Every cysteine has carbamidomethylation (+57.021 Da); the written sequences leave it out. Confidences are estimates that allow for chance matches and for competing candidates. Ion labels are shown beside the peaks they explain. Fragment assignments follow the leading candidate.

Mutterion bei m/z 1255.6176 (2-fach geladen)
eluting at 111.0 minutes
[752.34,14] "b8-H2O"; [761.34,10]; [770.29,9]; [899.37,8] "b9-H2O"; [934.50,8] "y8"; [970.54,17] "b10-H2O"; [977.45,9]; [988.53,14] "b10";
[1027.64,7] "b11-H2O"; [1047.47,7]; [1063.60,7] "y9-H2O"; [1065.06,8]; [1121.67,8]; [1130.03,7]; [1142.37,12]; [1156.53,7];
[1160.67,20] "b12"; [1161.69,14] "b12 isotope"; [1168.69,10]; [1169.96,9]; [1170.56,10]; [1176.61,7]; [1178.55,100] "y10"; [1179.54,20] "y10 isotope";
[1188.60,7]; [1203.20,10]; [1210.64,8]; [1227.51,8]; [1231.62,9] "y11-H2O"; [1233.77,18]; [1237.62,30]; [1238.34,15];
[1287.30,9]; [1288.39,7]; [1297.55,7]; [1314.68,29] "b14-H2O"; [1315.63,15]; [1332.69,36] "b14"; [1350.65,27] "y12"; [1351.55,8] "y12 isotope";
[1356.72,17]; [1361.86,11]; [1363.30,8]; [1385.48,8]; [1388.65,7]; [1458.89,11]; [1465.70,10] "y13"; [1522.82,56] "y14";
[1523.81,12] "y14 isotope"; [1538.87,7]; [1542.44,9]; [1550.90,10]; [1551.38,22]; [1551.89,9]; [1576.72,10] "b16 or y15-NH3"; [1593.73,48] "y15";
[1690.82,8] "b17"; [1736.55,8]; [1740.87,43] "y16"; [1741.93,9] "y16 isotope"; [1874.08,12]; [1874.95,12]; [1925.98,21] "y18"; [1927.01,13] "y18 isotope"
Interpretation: GPGLFLGQFAGDTAPFNSWDAITK, fairly confident
Modified residues: none
Explained intensity: 59%
Bonds covered: 9 of 23
Order not fixed by the main ion series: G1-L6, G7-Q8, T13-A14, P15-F16, S18-K24

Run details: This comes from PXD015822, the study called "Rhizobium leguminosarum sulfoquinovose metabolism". The sample analysed here came from Rhizobium cf. leguminosarum. Recorded for this sample: material: whole cell lysate; treatment: sulfoquinovose. Digestion was done with trypsin. Fragmentation was carried out by CID, with LTQ Orbitrap Elite as the instrument. The fragment scans are low resolution (about ±0.5 m/z).